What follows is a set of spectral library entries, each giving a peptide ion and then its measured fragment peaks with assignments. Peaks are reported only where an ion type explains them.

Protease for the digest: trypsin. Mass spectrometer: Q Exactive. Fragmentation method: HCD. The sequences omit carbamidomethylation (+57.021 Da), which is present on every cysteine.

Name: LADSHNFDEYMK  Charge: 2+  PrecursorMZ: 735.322
102.06 65 Imm-E
104.05 403 Imm-M
110.07 547 Imm-H
120.08 83 Imm-F
129.10 889 y1-H2O
130.09 556 y1-NH3
136.08 764 Imm-Y
147.11 999 y1
157.13 454 a2
185.13 455 b2
187.07 74 int(AD)
225.10 134 int(SH)
278.15 656 y2
300.15 113 b3
387.19 92 b4
441.22 251 y3
450.69 68 b8(2+)
496.25 164 a5
524.25 137 b5
542.23 343 y8(2+)
570.26 427 y4
585.75 385 y9(2+)
638.29 332 b6
643.26 415 y10(2+)
678.77 489 y11(2+)
685.29 105 y5
726.82 133 parent-NH3(2+)
785.35 127 b7
832.35 270 y6
900.39 392 b8
946.40 844 y7
1029.42 569 b9
1083.46 345 y8
1164.49 85 a10
1170.49 128 y9
1192.49 600 b10
1285.51 255 y10
Chance of being right: 99%

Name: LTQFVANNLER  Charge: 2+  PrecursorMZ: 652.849
101.07 560 Imm-Q
120.08 393 Imm-F
175.12 244 y1
187.14 769 a2
197.13 165 b2-H2O
215.14 197 b2
325.19 275 b3-H2O
536.78 249 y9-H2O(2+)
645.33 287 y5
716.37 999 y6
815.44 654 y7
962.50 770 y8
1073.54 145 y9-NH3
1090.56 297 y9
Chance of being right: 99%